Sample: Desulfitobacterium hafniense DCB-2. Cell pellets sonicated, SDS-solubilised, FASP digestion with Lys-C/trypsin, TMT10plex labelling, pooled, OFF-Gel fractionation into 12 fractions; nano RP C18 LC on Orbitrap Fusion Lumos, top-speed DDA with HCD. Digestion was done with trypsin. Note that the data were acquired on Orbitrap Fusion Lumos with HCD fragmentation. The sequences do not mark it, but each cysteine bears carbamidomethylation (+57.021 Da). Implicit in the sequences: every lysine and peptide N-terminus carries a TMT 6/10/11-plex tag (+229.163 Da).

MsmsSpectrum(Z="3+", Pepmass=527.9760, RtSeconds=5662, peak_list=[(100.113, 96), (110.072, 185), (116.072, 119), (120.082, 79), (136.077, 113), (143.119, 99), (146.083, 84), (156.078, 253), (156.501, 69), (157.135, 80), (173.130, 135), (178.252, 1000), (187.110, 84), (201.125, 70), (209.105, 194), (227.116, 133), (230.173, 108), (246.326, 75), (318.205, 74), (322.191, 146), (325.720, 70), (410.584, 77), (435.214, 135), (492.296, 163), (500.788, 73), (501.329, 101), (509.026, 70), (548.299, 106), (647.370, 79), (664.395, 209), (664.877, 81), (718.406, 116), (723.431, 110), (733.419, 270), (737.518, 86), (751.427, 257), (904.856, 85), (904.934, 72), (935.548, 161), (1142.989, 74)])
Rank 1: IGTYSLAVLAHAH
Confidence: almost certain, 99%
Modified residues: only the fixed ones
Molecular formula: C70[13C]4H117N18[15N]O19
Theoretical neutral mass: 1580.8878 Da
Precursor error: +11.6 ppm
Protein's organism: Desulfitobacterium hafniense
Residues whose order the peaks leave open: I1-T3, A10-H11
Annotation: b5-H2O (733.419) | b5 (751.427) | y1 (156.078) | b4 (664.395) | y2-H2O (209.105) | H immonium (110.072) | b7 (935.548) | internal LAH (322.191) | y4 (435.214) | y2 (227.116) | y7 (718.406) | Y immonium (136.077) | a5 (723.431) | cleaved tag (230.173) | y5 (548.299) | b3 (501.329) | y6 (647.370)